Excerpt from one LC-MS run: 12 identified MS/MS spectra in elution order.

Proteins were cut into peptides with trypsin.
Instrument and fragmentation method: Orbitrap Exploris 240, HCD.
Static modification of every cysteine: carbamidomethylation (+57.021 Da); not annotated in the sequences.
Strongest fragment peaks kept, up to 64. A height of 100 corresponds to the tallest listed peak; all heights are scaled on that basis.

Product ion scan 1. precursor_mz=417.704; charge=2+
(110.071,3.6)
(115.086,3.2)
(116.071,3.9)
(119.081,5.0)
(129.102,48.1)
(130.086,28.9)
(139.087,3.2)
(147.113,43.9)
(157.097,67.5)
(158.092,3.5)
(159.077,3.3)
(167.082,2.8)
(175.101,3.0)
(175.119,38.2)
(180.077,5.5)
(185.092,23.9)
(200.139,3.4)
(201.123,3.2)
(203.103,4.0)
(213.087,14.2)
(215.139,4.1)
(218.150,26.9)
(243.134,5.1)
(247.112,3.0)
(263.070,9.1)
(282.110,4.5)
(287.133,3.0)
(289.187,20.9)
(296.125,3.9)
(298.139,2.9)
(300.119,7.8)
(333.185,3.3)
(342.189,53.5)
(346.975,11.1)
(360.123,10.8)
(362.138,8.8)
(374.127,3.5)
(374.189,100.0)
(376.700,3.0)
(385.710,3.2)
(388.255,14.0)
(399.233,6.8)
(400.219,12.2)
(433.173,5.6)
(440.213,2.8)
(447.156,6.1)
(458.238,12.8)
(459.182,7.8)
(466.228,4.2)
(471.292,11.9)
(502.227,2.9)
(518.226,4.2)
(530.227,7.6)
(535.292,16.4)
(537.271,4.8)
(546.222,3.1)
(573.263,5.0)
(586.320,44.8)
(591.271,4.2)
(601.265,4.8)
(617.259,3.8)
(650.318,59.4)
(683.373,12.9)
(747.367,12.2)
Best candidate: SPDM(ox)VAAK (99%)
Intensity explained: 79%
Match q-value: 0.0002
Peak annotations: 147.11: y1 | 218.15: y2 | 289.19: y3 | 388.26: y4 | 535.29: y5 | 650.32: y6 | 747.37: y7 | 374.19: y7++ | 185.09: b2 | 300.12: b3 | 447.16: b4 | 546.22: b5 | 617.26: b6 | 129.10: y1-H2O | 130.09: y1-NH3 | 200.14: y2-H2O | 201.12: y2-NH3 | 471.29: y5-CH4SO | 586.32: y6-CH4SO | 683.37: y7-CH4SO | 342.19: y7-CH4SO++ | 167.08: b2-H2O | 282.11: b3-H2O | 157.10: a2 | 518.23: a5 | 213.09: internal PD | 247.11: internal M(ox)V | 263.07: internal DM(ox) | 360.12: internal PDM(ox) | 362.14: internal DM(ox)V | 433.17: internal DM(ox)VA | 530.23: internal PDM(ox)VA | 601.27: internal PDM(ox)VAA

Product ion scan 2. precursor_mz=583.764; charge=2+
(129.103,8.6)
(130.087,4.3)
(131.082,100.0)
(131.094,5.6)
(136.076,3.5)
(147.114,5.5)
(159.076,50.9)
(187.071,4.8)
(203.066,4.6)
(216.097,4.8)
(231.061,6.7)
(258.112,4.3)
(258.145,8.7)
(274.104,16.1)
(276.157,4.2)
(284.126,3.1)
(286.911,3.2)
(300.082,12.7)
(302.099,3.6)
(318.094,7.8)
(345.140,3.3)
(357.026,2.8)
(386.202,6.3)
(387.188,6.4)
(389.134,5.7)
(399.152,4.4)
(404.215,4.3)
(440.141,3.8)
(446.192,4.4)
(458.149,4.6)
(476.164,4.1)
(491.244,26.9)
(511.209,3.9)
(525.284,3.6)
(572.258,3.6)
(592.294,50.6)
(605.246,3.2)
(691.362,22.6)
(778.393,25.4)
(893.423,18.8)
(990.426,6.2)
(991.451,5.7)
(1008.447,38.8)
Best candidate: SADDSVTSQEK (99%)
Intensity explained: 90%
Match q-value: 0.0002
Peak annotations: 147.11: y1 | 276.16: y2 | 404.22: y3 | 491.24: y4 | 592.29: y5 | 691.36: y6 | 778.39: y7 | 893.42: y8 | 1008.45: y9 | 159.08: b2 | 274.10: b3 | 389.13: b4 | 476.16: b5 | 129.10: y1-H2O | 130.09: y1-NH3 | 258.15: y2-H2O | 386.20: y3-H2O | 387.19: y3-NH3 | 990.43: y9-H2O | 458.15: b5-H2O | 131.08: a2 | 187.07: internal AD | 203.07: internal DS | 216.10: internal SQ | 231.06: internal DD | 300.08: internal DDS-H2O | 302.10: internal ADD | 318.09: internal DDS | 345.14: internal SQE | 446.19: internal TSQE

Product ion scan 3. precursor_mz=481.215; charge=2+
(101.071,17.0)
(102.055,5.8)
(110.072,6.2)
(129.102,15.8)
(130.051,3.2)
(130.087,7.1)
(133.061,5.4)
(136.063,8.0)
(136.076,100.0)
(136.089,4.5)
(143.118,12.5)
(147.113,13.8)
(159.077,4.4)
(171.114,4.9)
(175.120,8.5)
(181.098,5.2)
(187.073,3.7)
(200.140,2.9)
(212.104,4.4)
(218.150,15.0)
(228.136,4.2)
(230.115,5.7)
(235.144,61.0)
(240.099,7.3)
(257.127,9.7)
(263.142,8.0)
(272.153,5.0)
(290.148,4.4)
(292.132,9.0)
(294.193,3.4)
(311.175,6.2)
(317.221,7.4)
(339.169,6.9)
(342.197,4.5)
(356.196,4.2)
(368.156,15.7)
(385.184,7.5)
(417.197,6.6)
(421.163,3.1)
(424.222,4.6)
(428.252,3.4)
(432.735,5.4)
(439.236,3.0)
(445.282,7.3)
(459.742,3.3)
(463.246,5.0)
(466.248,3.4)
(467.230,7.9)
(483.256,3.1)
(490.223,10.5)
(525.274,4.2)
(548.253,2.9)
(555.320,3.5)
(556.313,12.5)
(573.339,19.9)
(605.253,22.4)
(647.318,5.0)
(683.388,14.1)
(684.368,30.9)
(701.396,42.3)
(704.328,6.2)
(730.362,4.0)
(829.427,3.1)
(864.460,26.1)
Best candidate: EGAVDAEDR (90%)
Intensity explained: 13%
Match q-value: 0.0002
Peak annotations: 175.12: y1 | 290.15: y2 | 490.22: y4 | 605.25: y5 | 704.33: y6 | 187.07: b2 | 240.10: b3-H2O | 339.17: b4-H2O | 102.06: a1 | 159.08: a2 | 230.12: a3

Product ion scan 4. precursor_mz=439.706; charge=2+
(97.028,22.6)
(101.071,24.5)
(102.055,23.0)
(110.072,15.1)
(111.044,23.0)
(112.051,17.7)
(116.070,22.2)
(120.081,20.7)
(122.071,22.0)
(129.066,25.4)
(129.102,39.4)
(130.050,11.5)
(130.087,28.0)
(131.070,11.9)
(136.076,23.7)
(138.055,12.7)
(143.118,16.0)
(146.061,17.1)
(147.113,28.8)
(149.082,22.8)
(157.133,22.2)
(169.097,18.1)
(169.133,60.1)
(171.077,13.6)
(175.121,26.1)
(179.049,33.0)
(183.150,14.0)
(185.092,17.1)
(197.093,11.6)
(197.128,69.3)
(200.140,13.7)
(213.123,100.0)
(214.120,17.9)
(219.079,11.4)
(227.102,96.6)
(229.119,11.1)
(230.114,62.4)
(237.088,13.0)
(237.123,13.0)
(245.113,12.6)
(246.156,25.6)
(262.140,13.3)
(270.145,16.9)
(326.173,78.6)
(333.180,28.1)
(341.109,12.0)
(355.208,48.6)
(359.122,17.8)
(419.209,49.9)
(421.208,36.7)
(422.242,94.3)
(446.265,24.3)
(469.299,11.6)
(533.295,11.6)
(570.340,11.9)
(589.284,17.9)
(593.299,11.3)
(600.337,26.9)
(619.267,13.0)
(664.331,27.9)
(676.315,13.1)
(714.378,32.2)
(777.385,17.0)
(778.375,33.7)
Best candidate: TTSPMDAR (90%)
Intensity explained: 7%
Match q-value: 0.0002
Peak annotations: 175.12: y1 | 246.16: y2 | 589.28: y5 | 676.32: y6 | 185.09: b2-H2O | 262.14: a3

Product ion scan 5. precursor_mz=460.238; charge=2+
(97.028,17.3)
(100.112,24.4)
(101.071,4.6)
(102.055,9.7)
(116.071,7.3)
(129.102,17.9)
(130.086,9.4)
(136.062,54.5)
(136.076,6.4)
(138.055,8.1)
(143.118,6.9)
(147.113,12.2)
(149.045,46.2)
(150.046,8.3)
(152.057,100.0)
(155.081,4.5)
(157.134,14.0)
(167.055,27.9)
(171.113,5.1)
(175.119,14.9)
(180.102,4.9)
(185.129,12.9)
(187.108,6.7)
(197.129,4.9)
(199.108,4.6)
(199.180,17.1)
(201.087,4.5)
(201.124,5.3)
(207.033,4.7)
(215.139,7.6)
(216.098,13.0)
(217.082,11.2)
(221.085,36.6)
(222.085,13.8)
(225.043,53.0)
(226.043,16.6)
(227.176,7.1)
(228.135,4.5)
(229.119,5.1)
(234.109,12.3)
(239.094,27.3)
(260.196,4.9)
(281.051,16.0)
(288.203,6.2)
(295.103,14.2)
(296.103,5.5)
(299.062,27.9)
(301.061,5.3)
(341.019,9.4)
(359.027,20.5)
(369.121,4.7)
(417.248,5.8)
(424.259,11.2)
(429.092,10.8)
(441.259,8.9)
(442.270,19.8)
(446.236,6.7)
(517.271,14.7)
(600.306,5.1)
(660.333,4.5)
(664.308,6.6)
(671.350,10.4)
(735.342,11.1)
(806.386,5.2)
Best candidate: LAAM(ox)GVGER (90%)
Intensity explained: 11%
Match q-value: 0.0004
Peak annotations: 175.12: y1 | 517.27: y5 | 664.31: y6 | 735.34: y7 | 806.39: y8 | 185.13: b2 | 600.31: y6-CH4SO | 671.35: y7-CH4SO | 157.13: a2 | 102.06: immonium E

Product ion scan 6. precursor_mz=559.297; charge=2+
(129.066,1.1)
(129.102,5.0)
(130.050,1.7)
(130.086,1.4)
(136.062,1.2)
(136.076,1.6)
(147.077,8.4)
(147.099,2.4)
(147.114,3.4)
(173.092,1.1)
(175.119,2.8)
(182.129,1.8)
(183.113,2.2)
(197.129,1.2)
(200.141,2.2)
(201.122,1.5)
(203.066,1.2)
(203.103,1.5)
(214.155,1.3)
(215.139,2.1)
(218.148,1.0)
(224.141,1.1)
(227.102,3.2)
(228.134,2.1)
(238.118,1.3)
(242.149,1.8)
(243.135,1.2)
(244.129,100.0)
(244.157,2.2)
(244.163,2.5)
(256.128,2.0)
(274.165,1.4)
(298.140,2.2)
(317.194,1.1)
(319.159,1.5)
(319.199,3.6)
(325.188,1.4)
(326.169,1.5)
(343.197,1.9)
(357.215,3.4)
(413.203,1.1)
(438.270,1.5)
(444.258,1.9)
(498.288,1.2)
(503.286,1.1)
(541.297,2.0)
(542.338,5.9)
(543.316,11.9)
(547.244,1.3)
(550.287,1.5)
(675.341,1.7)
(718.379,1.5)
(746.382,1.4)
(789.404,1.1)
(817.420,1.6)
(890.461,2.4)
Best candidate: QVTASQAIGDK (99%)
Intensity explained: 59%
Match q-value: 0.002
Peak annotations: 147.11: y1 | 319.16: y3 | 503.29: y5 | 718.38: y7 | 789.40: y8 | 890.46: y9 | 228.13: b2 | 129.10: y1-H2O | 130.09: y1-NH3 | 244.13: y2-H2O | 243.14: y5-H2O++ | 200.14: a2 | 550.29: precursor-H2O++ | 173.09: internal TA | 183.11: internal VT-H2O | 201.12: internal VT | 242.15: internal AIG

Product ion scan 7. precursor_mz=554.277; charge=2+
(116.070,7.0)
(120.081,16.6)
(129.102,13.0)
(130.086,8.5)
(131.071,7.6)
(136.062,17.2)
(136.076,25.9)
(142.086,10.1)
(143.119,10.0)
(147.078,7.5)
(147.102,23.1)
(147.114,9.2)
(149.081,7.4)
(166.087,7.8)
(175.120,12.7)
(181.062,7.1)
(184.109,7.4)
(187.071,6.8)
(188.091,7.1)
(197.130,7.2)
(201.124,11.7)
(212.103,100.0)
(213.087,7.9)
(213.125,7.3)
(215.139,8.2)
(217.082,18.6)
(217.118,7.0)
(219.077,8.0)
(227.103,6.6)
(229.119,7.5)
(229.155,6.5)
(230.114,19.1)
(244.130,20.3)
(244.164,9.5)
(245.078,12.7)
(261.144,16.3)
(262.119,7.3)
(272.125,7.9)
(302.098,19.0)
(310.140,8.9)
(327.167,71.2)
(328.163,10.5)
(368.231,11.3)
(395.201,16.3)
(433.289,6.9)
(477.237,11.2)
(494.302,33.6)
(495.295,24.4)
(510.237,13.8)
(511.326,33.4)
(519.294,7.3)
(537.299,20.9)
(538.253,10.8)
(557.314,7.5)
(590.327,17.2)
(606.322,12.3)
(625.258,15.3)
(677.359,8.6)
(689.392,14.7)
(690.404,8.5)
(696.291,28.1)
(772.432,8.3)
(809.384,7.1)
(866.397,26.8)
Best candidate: DGVM(ox)VINTSR (90%)
Intensity explained: 10%
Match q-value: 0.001
Peak annotations: 175.12: y1 | 477.24: y4 | 590.33: y5 | 689.39: y6 | 272.13: b3 | 772.43: y7-CH4SO | 244.13: a3

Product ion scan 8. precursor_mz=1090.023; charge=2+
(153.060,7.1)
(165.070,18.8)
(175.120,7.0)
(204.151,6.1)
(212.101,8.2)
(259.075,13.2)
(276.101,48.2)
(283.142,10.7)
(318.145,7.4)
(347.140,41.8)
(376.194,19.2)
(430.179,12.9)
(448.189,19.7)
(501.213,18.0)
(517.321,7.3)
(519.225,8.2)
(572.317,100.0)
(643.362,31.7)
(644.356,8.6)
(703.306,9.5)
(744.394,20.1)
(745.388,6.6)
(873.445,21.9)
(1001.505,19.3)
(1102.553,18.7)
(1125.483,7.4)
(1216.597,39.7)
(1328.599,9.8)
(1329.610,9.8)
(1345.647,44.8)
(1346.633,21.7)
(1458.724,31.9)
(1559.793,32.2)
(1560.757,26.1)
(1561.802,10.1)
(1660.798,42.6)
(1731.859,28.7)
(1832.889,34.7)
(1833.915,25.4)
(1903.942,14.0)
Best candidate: M(ox)QATATTLENTQETAPVNSR (99%)
Intensity explained: 73%
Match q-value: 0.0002
Peak annotations: 175.12: y1 | 376.19: y3 | 572.32: y5 | 643.36: y6 | 744.39: y7 | 873.45: y8 | 1001.51: y9 | 1102.55: y10 | 1216.60: y11 | 1345.65: y12 | 1458.72: y13 | 1731.86: y16 | 1832.89: y17 | 1903.94: y18 | 276.10: b2 | 347.14: b3 | 448.19: b4 | 519.23: b5 | 1328.60: y12-NH3 | 259.08: b2-NH3 | 283.14: b3-CH4SO | 430.18: b4-H2O | 501.21: b5-H2O | 703.31: b7-H2O | 1329.61: y12-NH3 M+1

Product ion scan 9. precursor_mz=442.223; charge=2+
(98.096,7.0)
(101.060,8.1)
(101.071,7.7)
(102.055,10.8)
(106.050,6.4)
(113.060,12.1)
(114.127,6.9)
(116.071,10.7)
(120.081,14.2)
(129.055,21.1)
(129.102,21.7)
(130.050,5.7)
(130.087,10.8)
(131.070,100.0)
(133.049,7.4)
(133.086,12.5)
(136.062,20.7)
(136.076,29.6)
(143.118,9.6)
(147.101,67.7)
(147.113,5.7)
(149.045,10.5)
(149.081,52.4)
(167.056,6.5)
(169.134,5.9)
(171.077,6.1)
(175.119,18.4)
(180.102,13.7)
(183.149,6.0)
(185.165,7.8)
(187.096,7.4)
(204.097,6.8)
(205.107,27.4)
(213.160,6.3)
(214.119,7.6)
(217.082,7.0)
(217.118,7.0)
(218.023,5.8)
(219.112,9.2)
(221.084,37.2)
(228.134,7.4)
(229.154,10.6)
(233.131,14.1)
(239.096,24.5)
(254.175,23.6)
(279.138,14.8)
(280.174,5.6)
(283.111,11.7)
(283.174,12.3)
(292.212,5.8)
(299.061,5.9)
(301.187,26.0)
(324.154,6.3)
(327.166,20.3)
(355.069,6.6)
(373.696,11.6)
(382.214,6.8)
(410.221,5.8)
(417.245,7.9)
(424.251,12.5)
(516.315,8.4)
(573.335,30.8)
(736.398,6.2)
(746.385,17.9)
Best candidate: M(ox)YGVLER (90%)
Intensity explained: 14%
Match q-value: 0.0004
Peak annotations: 175.12: y1 | 417.25: y3 | 516.32: y4 | 573.34: y5 | 736.40: y6 | 283.11: a2 | 410.22: precursor-CH4SO++ | 102.06: immonium E | 136.08: immonium Y

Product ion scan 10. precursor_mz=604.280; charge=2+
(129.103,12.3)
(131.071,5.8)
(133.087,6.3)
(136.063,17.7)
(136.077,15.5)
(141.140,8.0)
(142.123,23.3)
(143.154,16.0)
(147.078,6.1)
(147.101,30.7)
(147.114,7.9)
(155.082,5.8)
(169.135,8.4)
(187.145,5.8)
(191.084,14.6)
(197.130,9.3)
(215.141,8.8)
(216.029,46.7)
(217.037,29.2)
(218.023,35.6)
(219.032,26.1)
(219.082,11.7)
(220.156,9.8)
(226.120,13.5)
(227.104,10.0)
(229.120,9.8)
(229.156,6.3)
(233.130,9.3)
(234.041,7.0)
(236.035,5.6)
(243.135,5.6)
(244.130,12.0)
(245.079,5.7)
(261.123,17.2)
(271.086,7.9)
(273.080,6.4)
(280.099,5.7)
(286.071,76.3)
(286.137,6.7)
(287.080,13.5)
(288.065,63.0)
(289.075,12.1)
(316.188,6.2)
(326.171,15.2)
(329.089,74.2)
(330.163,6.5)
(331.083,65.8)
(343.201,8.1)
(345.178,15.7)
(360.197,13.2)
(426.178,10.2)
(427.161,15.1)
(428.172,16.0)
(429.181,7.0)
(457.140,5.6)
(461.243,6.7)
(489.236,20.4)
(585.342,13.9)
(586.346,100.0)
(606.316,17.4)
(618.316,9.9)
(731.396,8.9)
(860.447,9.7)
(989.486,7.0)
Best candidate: M(ox)AEELADVADK (90%)
Intensity explained: 9%
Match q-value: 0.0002
Peak annotations: 147.11: y1 | 618.32: y6 | 731.40: y7 | 860.45: y8 | 989.49: y9 | 219.08: b2 | 129.10: y1-H2O | 244.13: y2-H2O | 155.08: b2-CH4SO | 191.08: a2

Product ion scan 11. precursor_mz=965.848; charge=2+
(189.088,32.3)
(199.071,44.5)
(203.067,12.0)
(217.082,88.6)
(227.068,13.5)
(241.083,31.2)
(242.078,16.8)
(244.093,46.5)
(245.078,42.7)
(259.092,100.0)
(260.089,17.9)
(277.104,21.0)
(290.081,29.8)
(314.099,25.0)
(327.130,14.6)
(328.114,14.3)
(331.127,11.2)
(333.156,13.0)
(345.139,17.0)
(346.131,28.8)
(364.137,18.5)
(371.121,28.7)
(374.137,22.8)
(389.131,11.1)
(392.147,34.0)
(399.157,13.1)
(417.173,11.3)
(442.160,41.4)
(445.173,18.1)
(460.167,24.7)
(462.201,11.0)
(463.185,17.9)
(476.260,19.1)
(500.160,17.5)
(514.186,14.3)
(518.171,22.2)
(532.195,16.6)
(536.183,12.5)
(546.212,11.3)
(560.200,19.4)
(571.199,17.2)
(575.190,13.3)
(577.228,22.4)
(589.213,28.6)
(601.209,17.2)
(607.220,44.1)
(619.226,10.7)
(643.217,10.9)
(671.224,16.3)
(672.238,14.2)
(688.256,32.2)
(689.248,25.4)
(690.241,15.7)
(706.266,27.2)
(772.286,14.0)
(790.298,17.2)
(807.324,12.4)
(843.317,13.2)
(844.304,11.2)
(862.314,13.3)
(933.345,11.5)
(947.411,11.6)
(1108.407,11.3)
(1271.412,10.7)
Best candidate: EDFANETADDSEAGDSEE (99%)
Intensity explained: 60%
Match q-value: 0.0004
Peak annotations: 277.10: y2 | 364.14: y3 | 536.18: y5 | 607.22: y6 | 245.08: b2 | 392.15: b3 | 463.19: b4 | 577.23: b5 | 706.27: b6 | 807.32: b7 | 1108.41: b10 | 259.09: y2-H2O | 346.13: y3-H2O | 518.17: y5-H2O | 589.21: y6-H2O | 227.07: b2-H2O | 374.14: b3-H2O | 445.17: b4-H2O | 560.20: b5-NH3 | 688.26: b6-H2O | 689.25: b6-NH3 | 790.30: b7-NH3 | 217.08: a2 | 203.07: internal DS | 242.08: internal GDS-H2O | 244.09: internal NE | 260.09: internal GDS | 327.13: internal NET-H2O | 331.13: internal AGDS | 333.16: internal FAN | 345.14: internal NET | 389.13: internal ADDS | 462.20: internal FANE

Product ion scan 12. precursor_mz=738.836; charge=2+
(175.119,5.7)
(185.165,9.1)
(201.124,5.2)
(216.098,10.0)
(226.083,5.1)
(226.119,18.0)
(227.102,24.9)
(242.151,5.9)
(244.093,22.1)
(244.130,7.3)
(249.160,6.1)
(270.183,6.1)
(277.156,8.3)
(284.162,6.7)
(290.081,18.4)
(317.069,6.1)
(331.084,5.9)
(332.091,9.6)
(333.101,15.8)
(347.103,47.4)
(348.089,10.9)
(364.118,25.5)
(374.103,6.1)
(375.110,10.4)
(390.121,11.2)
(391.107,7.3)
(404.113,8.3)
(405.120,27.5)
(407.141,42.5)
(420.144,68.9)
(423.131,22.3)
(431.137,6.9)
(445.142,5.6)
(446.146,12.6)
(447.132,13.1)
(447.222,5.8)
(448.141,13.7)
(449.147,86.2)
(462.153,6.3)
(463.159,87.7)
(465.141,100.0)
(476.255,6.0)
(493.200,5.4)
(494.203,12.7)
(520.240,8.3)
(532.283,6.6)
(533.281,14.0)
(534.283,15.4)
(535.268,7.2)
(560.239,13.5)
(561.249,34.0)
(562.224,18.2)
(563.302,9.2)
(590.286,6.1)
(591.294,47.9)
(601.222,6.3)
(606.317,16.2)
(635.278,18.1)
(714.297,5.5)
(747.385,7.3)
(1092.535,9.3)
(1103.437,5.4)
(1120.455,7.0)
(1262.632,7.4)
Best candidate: NEYLDQDNQIQP (90%)
Intensity explained: 10%
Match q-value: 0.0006
Peak annotations: 244.13: y2 | 244.09: b2 | 520.24: b4 | 1120.46: b9 | 226.12: y2-H2O | 227.10: y2-NH3 | 226.08: b2-H2O | 1103.44: b9-NH3 | 216.10: a2